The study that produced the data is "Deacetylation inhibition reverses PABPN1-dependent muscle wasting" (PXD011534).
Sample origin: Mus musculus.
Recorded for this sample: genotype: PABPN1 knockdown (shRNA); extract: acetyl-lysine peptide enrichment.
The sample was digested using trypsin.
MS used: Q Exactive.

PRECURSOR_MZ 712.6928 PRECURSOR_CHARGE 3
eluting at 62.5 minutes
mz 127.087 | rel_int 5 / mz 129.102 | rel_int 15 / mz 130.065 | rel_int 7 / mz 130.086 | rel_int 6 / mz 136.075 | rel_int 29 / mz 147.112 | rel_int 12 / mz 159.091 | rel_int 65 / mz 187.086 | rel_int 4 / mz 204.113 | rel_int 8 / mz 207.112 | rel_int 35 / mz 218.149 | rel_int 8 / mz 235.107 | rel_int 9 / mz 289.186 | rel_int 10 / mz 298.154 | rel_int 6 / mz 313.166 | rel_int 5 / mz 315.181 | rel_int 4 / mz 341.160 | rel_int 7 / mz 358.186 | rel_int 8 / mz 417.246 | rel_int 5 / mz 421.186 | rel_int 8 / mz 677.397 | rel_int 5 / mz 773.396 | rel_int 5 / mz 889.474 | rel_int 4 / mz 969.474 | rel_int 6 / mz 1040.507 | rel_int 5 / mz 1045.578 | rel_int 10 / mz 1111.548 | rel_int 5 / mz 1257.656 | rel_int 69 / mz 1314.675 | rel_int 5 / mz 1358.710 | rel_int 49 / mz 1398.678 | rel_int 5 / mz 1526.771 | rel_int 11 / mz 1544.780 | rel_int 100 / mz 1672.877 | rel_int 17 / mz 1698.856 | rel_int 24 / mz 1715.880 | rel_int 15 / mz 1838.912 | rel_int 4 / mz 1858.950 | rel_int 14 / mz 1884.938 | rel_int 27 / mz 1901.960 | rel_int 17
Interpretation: AYWK(+43.01)WTPDRPDFIQAAK
Estimated probability: 90%
Other candidates: none found
Modified residues: carbamylation on K4 | Error: -1.1 ppm | Intensity explained: 83% | Backbone bonds with an ion: 12 of 16 | Neutral mass: 2135.057 Da
Identified fragments:
mz 127.087 | rel_int 5 | ann ? / mz 129.102 | rel_int 15 | ann y1-H2O / mz 130.065 | rel_int 7 | ann ? / mz 130.086 | rel_int 6 | ann y1-NH3 / mz 136.075 | rel_int 29 | ann immonium Y / mz 147.112 | rel_int 12 | ann y1 / mz 159.091 | rel_int 65 | ann immonium W / mz 187.086 | rel_int 4 | ann ? / mz 204.113 | rel_int 8 | ann ? / mz 207.112 | rel_int 35 | ann a2 / mz 218.149 | rel_int 8 | ann y2 / mz 235.107 | rel_int 9 | ann b2 / mz 289.186 | rel_int 10 | ann y3 / mz 298.154 | rel_int 6 | ann ? / mz 313.166 | rel_int 5 | ann ? / mz 315.181 | rel_int 4 | ann ? / mz 341.160 | rel_int 7 | ann ? / mz 358.186 | rel_int 8 | ann internal-WK(+43.01) / mz 417.246 | rel_int 5 | ann y4 / mz 421.186 | rel_int 8 | ann b3 / mz 677.397 | rel_int 5 | ann y6 / mz 773.396 | rel_int 5 | ann ? / mz 889.474 | rel_int 4 | ann y8 / mz 969.474 | rel_int 6 | ann ? / mz 1040.507 | rel_int 5 | ann ? / mz 1045.578 | rel_int 10 | ann y9 / mz 1111.548 | rel_int 5 | ann ? / mz 1257.656 | rel_int 69 | ann y11 / mz 1314.675 | rel_int 5 | ann ? / mz 1358.710 | rel_int 49 | ann y12 / mz 1398.678 | rel_int 5 | ann ? / mz 1526.771 | rel_int 11 | ann y13-H2O / mz 1544.780 | rel_int 100 | ann y13 / mz 1672.877 | rel_int 17 | ann ? / mz 1698.856 | rel_int 24 | ann y14-NH3 / mz 1715.880 | rel_int 15 | ann y14 / mz 1838.912 | rel_int 4 | ann ? / mz 1858.950 | rel_int 14 | ann ? / mz 1884.938 | rel_int 27 | ann y15-NH3 / mz 1901.960 | rel_int 17 | ann y15